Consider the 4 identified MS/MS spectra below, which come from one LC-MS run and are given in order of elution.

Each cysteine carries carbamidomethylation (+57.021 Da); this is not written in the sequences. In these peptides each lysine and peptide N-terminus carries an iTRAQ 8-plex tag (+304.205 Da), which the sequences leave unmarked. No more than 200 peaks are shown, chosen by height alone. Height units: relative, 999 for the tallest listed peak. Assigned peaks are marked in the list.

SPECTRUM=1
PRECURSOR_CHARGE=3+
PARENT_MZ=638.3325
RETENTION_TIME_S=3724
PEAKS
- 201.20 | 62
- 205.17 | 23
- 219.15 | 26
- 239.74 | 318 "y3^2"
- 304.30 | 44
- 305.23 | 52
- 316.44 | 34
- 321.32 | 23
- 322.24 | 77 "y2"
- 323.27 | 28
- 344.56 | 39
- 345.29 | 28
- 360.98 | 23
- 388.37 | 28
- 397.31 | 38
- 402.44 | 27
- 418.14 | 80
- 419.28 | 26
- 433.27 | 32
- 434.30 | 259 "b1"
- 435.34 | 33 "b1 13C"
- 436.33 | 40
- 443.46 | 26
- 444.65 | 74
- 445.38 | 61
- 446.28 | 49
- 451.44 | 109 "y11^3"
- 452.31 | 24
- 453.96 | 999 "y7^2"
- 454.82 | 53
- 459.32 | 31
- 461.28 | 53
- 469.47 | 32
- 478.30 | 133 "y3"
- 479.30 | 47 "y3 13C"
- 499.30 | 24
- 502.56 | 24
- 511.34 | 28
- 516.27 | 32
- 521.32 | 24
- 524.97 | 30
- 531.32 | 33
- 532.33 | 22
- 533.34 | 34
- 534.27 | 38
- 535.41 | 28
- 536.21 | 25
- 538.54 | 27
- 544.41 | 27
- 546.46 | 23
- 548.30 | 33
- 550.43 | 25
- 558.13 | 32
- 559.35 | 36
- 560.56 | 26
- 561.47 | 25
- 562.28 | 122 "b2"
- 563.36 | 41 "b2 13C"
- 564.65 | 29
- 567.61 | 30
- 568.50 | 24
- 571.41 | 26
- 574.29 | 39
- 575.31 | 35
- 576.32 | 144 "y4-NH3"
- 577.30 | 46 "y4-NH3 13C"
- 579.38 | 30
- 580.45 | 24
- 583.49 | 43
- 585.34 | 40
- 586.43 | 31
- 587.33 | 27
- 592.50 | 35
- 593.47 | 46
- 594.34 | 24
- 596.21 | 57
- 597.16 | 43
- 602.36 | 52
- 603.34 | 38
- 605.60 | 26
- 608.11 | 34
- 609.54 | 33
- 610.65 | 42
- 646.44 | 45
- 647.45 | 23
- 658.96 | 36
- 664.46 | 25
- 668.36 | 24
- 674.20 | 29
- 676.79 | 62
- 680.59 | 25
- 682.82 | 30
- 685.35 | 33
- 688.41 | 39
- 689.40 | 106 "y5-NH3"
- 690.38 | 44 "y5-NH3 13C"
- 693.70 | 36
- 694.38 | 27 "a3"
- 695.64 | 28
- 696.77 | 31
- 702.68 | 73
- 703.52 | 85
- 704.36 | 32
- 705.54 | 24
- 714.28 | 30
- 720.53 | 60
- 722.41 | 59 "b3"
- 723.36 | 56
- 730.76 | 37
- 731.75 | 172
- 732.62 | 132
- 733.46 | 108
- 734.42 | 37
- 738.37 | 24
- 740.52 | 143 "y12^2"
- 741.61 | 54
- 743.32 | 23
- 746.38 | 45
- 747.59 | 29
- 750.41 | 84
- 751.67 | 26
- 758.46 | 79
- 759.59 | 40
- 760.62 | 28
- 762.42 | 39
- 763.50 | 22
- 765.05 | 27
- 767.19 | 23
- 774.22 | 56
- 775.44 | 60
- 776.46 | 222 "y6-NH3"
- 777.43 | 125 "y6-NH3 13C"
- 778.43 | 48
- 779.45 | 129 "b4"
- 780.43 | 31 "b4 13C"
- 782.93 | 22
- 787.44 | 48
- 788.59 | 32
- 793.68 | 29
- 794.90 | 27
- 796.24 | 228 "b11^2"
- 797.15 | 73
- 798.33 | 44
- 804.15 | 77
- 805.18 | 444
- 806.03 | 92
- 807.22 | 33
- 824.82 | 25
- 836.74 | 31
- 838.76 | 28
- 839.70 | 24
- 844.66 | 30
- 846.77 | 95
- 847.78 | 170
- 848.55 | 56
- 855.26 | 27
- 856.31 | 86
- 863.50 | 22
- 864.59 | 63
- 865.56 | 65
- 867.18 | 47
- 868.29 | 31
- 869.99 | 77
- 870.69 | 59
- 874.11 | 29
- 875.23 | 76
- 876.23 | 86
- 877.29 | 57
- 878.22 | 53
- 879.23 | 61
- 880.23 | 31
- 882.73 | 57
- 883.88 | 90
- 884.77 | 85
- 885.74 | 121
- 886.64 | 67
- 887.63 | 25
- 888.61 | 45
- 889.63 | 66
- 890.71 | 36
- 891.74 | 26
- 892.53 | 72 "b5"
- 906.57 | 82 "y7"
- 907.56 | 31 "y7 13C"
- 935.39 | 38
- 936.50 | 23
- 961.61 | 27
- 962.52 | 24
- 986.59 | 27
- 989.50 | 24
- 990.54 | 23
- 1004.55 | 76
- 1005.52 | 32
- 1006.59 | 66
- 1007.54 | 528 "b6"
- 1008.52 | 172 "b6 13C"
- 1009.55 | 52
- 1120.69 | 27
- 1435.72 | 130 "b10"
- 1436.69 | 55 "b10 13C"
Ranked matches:
#1 EQCGLDLSIDRFR | 0.99
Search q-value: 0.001; Protein match: Ubiquitin carboxyl-terminal hydrolase 47 (Usp47, A0A8I6A571); Residues the ladder does not order: L7-D10, F12-R13

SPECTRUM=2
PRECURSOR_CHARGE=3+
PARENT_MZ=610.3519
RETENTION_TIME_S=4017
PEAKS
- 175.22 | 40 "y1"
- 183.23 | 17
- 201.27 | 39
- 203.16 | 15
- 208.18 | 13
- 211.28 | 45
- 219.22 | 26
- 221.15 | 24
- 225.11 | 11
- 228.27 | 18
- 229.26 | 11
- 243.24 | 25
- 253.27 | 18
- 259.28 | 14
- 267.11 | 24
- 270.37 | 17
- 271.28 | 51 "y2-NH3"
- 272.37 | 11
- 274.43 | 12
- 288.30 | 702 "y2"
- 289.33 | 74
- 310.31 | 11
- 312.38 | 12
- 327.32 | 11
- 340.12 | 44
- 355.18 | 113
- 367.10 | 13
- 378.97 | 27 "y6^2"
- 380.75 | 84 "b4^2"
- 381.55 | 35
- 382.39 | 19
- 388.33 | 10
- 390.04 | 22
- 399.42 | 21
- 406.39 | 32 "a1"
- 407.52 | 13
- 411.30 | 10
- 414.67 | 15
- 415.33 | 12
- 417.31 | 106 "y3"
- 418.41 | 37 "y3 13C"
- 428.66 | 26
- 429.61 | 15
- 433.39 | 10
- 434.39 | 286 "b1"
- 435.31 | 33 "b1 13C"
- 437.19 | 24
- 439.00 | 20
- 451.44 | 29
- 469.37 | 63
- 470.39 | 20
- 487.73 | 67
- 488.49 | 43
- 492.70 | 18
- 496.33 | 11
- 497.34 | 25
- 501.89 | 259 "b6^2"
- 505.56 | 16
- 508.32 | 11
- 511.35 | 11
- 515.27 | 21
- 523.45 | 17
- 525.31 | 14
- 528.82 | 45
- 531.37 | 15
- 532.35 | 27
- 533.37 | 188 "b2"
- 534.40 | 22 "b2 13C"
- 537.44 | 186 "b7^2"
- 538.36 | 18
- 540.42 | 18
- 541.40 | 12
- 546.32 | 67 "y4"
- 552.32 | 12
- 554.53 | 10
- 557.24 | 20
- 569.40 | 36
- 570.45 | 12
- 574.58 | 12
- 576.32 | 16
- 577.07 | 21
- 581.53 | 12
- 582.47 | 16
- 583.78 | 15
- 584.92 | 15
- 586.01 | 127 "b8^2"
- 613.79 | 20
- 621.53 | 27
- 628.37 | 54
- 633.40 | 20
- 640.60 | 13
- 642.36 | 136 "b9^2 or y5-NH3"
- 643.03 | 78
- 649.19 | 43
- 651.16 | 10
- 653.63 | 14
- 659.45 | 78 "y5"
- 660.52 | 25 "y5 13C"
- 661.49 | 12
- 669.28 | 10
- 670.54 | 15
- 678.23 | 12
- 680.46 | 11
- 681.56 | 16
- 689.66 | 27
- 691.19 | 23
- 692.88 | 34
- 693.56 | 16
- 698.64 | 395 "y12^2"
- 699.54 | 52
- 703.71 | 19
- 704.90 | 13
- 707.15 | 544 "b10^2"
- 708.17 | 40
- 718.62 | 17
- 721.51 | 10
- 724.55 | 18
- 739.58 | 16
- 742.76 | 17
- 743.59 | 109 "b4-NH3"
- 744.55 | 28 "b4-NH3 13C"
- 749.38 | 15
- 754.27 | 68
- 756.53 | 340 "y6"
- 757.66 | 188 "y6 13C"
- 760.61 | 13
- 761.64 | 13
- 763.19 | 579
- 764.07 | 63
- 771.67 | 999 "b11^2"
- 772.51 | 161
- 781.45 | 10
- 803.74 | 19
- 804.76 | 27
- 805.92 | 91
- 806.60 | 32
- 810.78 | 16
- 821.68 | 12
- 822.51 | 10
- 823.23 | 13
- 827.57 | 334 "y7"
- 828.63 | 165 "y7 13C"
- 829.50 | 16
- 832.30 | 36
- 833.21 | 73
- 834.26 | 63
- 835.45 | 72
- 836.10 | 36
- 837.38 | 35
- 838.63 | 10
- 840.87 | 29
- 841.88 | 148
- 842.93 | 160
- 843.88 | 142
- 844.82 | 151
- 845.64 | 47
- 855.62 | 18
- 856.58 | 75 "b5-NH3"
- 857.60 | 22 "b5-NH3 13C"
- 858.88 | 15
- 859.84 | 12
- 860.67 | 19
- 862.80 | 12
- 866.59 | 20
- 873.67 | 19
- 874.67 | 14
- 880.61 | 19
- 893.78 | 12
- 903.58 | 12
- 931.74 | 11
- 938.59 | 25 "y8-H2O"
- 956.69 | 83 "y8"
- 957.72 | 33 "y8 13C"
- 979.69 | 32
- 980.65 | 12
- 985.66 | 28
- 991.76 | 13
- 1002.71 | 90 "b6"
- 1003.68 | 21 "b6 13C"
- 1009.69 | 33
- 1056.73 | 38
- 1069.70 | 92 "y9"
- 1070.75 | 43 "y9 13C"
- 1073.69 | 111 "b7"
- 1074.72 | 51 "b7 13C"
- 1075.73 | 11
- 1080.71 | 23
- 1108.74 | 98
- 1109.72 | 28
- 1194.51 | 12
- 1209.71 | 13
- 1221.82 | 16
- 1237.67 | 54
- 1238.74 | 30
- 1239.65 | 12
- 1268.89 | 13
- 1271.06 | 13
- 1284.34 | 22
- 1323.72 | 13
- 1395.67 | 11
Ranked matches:
#1 EVARLEAPLEELR | 0.99
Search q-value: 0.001; Protein match: 26S proteasome non-ATPase regulatory subunit 5 (Psmd5, G3V8G2); Residues the ladder does not order: A3-R4

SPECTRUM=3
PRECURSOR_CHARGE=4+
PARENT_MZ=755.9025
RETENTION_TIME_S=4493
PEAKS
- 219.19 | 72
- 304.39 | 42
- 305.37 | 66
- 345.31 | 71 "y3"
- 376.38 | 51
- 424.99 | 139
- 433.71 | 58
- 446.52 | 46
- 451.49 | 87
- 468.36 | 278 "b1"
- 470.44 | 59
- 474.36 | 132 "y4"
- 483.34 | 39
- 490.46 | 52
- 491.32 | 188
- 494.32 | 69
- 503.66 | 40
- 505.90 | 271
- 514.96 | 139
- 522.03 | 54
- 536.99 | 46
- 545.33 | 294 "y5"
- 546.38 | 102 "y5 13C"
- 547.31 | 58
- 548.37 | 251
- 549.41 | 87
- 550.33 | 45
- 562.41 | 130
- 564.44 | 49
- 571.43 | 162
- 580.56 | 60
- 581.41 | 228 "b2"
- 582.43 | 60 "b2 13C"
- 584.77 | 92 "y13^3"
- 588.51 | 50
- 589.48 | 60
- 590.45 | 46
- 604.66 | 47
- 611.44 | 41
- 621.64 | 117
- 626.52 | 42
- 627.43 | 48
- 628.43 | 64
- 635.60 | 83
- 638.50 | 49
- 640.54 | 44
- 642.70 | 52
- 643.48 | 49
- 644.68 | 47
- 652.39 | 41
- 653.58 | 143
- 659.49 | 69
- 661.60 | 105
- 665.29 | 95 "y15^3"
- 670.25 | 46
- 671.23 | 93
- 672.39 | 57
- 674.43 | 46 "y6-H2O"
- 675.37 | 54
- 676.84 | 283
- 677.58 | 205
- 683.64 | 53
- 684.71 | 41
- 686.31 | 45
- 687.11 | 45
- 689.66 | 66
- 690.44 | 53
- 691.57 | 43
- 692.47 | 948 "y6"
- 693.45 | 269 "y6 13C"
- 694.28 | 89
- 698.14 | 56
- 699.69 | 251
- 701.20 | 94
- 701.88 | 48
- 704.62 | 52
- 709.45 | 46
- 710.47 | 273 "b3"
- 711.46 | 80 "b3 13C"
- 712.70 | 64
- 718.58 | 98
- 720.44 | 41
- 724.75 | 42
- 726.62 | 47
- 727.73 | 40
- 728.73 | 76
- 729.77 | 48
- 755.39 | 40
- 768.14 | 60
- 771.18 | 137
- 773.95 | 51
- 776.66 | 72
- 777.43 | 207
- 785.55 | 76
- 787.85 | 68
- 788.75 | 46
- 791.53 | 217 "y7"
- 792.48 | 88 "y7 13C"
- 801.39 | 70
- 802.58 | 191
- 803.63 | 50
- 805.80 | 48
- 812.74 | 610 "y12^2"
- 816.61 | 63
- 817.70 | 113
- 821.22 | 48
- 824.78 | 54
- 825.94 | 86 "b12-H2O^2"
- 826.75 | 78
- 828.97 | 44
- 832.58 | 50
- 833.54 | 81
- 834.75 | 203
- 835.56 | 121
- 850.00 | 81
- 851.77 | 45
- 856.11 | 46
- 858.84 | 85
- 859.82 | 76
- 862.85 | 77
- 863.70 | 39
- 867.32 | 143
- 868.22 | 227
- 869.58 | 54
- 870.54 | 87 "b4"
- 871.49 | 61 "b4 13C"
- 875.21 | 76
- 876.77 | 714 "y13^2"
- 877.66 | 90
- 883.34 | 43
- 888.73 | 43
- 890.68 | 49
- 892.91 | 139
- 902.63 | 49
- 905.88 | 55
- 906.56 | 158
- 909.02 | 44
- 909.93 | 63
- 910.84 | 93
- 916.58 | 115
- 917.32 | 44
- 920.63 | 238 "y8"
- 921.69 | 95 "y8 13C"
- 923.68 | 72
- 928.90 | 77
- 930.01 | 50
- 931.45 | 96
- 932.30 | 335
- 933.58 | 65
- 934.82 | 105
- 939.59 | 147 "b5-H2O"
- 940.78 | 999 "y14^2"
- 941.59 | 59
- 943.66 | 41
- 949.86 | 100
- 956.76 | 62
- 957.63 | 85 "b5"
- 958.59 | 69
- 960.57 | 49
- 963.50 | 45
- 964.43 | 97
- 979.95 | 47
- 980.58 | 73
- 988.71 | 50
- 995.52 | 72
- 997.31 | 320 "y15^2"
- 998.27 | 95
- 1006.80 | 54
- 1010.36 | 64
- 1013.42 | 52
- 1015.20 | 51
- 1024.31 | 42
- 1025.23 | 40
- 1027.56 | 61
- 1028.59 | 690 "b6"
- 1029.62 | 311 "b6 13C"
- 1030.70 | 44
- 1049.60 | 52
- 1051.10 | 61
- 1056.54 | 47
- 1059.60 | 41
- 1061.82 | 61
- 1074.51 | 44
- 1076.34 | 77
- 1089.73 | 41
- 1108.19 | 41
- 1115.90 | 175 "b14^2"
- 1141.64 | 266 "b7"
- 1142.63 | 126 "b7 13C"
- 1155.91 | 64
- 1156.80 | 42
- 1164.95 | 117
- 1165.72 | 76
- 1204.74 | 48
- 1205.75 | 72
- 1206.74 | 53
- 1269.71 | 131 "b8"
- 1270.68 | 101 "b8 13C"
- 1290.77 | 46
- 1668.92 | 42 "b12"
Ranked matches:
#1 YLECSALQQDGVKEVFAEAVR | 0.99
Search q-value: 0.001; Protein match: Rho-related GTP-binding protein RhoG (Rhog, Q32PX6); Residues the ladder does not order: D10-V12, A19-R21

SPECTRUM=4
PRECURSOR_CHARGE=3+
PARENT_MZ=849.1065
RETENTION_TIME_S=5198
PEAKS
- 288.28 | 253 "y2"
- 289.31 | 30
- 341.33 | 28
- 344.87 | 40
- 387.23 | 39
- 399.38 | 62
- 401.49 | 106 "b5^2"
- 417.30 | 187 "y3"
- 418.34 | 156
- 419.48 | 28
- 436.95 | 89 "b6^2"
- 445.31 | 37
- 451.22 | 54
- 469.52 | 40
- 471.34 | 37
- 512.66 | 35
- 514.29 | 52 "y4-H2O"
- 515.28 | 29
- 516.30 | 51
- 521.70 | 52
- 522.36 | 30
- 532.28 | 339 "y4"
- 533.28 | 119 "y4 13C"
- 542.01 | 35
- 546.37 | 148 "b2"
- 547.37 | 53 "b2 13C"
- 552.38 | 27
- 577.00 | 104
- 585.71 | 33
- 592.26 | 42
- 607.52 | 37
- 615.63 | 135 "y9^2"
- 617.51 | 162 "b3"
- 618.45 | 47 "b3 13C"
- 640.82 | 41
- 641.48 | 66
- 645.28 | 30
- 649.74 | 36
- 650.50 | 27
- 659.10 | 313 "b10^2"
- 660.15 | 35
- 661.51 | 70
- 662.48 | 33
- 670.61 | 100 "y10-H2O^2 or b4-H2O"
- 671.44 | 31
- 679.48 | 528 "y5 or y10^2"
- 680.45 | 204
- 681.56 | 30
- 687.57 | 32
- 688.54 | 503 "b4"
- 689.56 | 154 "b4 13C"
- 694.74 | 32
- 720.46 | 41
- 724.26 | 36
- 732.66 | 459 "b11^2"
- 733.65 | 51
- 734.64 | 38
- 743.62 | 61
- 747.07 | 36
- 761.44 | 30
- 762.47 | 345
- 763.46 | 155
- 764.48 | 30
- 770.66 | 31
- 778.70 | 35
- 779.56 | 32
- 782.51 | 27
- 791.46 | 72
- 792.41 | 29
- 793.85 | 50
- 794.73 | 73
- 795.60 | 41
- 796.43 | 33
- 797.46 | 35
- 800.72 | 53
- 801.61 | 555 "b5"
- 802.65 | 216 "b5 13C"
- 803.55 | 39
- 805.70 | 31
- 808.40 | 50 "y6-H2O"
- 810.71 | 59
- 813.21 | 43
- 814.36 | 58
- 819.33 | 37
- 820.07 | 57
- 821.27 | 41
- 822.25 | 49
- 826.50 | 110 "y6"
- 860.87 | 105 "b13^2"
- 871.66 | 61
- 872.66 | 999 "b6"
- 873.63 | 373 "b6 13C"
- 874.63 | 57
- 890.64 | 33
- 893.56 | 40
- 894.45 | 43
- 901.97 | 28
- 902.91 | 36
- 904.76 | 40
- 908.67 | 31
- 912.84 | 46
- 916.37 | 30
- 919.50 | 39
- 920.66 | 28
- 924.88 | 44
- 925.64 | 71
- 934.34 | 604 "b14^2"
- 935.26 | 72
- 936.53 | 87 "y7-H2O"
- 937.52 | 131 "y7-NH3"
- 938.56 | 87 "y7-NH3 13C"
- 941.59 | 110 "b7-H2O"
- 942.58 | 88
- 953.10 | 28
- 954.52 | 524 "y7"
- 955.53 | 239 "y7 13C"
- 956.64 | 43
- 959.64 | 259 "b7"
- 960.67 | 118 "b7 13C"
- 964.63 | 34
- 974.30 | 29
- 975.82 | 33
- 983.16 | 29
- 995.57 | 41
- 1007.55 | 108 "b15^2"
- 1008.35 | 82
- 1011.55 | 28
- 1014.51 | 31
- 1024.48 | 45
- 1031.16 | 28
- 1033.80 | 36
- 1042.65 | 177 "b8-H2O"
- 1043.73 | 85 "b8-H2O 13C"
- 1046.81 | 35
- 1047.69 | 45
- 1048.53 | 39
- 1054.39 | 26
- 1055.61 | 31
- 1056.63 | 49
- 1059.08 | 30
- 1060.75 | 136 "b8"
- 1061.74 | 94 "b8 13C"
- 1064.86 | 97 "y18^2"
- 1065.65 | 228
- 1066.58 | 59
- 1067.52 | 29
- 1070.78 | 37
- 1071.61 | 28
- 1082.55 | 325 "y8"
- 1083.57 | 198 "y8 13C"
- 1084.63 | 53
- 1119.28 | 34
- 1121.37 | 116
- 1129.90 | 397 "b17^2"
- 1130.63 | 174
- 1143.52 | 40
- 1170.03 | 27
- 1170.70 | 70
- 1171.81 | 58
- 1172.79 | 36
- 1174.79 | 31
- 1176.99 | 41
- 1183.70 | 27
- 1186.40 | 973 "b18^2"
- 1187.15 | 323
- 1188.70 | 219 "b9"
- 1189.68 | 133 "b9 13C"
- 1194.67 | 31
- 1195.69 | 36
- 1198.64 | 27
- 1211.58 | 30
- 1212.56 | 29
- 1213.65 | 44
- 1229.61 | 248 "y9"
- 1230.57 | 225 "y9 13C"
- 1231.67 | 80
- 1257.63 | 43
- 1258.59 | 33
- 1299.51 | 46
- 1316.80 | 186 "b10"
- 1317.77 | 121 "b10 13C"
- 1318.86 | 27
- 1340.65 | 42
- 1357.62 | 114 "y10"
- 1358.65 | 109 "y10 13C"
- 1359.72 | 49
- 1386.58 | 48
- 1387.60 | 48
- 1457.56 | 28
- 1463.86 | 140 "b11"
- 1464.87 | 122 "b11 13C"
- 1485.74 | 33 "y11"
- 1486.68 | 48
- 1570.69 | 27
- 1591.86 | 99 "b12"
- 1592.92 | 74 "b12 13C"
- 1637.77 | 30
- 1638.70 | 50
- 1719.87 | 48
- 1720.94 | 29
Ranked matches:
#1 LQAALASTQQFQQM(ox)FDELR | 0.99
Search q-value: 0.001; Protein match: Microtubule-actin cross-linking factor 1 (Macf1, D3ZHV2); Residues the ladder does not order: none

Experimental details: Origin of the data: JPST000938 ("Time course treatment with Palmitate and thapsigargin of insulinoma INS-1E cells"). Taxonomy: Rattus rattus. Recorded for this sample: material: INS-1E insulinoma cells; strain: INS-1E. Protease: trypsin. MS/MS on LTQ Orbitrap Velos, fragmentation by CID. Low-resolution MS/MS; allow 0.5 m/z on fragment masses.